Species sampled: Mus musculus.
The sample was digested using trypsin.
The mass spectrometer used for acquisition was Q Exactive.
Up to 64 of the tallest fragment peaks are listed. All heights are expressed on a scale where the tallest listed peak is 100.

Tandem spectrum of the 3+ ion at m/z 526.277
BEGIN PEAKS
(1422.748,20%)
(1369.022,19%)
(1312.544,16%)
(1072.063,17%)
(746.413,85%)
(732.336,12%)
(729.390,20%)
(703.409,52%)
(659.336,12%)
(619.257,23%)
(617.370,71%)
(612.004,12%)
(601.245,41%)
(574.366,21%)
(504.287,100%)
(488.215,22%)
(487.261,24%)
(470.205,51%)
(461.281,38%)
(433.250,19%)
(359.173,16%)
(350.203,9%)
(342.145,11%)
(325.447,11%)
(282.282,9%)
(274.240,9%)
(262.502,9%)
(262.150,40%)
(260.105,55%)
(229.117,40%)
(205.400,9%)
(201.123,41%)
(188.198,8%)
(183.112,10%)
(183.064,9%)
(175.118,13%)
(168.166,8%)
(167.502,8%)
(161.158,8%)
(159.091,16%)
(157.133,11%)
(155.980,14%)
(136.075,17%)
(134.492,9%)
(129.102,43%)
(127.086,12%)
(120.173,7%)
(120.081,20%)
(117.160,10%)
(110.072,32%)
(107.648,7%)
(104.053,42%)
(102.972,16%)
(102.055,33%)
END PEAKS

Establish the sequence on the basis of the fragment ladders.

The precursor m/z of 526.277 at charge 3+ translates to a neutral mass of 1575.809 Da.

y ions read from the C-terminal end; the starting point is water plus a proton (19.018):
y1 175.118: +156.100 = R
y2 262.150: +87.032 = S
y3 433.250: +171.100 = K(+43.01)
y4 504.287: +71.037 = A
y5 617.370: +113.083 = L/I
y6 746.413: +129.043 = E
MH+ minus the last y ion: 830.40 = an unresolved gap

With a proton (1.007) as the starting point, the b ladder from the N-terminus reads:
b2 229.117: +228.110 = a gap that fits D + L/I, or E + V, or M + P (order open)
b4 488.215: +259.098 = a gap that fits C(+57.02) + V, or M + Q (order open)
b5 619.257: +131.042 = M
b6 732.336: +113.079 = L/I

From b 732.336, y 746.413 and the neutral mass: 99.07 = V

That gives [228.110][259.098]MLVELAK(+43.01)SR; these steps do not settle the rest. Leu and Ile weigh the same, so both are written L.

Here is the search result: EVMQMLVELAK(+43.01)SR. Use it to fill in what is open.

Gap 228.110 -> EV (228.111)
Gap 259.098 -> MQ (259.099)
Peptide mass: 1575.811 Da (calculated).

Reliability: high, 90%
Annotated peaks: [(102.055, "a1"), (104.053, "Imm-M"), (175.118, "y1"), (201.123, "a2"), (229.117, "b2"), (260.105, "int MQ"), (262.150, "y2"), (342.145, "b3-H2O"), (359.173, "int VMQ"), (433.250, "y3"), (470.205, "b4-H2O"), (487.261, "y4-NH3"), (488.215, "b4"), (504.287, "y4"), (601.245, "b5-H2O"), (617.370, "y5"), (619.257, "b5"), (729.390, "y6-NH3"), (732.336, "b6"), (746.413, "y6")]